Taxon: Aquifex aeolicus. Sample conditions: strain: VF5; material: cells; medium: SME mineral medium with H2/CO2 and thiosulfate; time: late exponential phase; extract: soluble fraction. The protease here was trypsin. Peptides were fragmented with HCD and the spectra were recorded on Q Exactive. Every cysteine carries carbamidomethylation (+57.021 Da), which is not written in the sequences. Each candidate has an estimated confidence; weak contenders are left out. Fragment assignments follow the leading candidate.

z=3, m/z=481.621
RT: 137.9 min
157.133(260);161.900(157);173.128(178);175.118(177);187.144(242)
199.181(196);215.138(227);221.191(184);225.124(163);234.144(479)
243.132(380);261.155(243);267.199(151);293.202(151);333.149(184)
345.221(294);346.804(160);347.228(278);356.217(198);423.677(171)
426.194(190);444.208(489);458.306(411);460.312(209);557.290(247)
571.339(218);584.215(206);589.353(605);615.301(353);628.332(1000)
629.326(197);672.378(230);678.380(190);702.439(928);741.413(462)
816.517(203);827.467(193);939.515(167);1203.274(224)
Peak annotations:
ion	m/z
y2+ +SK	234.144
y3+ +L	347.228
y4+ +L	460.312
y5+ +E	589.353
y6+ +L	702.439
b4+	444.208
b5+ +I	557.290
b6+ +A	628.332
b7+ +L	741.413
y5-H2O+	571.339
b4-H2O+	426.194
int. LE-CO	215.138
int. LE-H2O	225.124
int. LE	243.132
int. LLE	356.217
Putative IDs:
1) KEN(deam)AIALLELLSK, fairly high
Modifications: deamidation on N3
Theoretical neutral mass: 1441.8392 Da
Bonds covered: 8 of 12
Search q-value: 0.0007
From protein: RNA ligase (aq_1106, O67191)
Residues: 310-322
Species: Aquifex aeolicus
Neutral mass: 1441.841 Da